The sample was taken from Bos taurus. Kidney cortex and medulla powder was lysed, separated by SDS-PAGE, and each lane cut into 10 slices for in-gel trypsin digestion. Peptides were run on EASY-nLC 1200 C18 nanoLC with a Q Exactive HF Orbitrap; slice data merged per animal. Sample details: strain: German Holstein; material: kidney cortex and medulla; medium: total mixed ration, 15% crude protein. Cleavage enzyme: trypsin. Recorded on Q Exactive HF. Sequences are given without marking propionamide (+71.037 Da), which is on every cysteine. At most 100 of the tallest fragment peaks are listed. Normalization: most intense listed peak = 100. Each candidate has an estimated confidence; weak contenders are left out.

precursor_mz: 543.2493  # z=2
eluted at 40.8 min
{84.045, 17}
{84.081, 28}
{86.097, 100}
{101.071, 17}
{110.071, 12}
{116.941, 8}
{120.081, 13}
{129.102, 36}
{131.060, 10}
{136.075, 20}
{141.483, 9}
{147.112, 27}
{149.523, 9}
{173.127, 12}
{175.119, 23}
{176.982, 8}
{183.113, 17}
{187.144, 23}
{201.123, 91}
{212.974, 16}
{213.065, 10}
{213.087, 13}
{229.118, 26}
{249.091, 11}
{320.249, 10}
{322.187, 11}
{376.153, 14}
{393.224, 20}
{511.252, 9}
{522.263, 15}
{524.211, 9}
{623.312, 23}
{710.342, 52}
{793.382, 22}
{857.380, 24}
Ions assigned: {"y1 +R": 175.119, "y2 +F": 322.187, "y3 +A": 393.224, "y4 +E": 522.263, "y5 +T": 623.312, "y6 +S": 710.342, "y7 +M(ox)": 857.380, "b2 +DL": 229.118, "b3 +M(ox)": 376.153, "y7-CH4SO": 793.382, "a2": 201.123, "p-CH4SO^2": 511.252, "imm E-H2O": 84.045, "imm L/I": 86.097, "imm F": 120.081}
Hits:
1. DLM(ox)STEAFR, confident
PTMs: oxidation on M3
Theoretical neutral mass: 1084.4859 Da
Share of listed intensity explained: 60%
Cleavages seen: 7 of 8
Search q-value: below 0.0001
From protein: Galactokinase (GALK1, A6H768)
Position in protein: 268-276
Protein's organism: Bos taurus
Stretches of unproven order: D1-L2